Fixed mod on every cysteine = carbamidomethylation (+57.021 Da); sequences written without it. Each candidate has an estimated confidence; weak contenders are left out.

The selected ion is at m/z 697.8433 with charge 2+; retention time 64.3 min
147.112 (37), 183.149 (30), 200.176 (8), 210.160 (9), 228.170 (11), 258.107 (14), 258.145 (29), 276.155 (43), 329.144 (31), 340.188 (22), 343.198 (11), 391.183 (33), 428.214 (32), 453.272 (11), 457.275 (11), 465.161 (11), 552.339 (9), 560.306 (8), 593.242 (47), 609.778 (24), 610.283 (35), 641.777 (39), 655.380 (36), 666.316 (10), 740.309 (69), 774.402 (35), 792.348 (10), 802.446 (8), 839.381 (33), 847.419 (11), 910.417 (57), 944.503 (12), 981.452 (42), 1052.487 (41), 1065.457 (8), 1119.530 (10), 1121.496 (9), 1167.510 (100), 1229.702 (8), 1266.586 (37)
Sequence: KVDAAAVFSDDEK
Estimated probability: 0.99
Theoretical neutral mass: 1393.6725 Da
Error: -0.3 ppm
Cleavages seen: 11 of 12
Species: Bdellovibrio bacteriovorus
Stretches of unproven order: S9-D10
Labelled peaks: 147.112: y1+, 200.176: a2+, 210.160: b2-H2O+, 228.170: b2+, 258.107: int(DAA), 258.145: y2-H2O+, 276.155: y2+, 329.144: int(DAAA), 343.198: b3+, 391.183: y3+, 465.161: int(FSDD), 593.242: y5+, 655.380: b7+, 740.309: y6+, 802.446: b8+, 839.381: y7+, 910.417: y8+, 981.452: y9+, 1052.487: y10+, 1119.530: b11+, 1167.510: y11+, 1266.586: y12+

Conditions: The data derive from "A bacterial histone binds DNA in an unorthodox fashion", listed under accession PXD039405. Experimental condition: organism: Bdellovibrio bacteriovorus; material: cells; extract: whole cell extract; method: Q Exactive, HCD, 120 min gradient. Protease used: trypsin. Method used for fragmentation: HCD.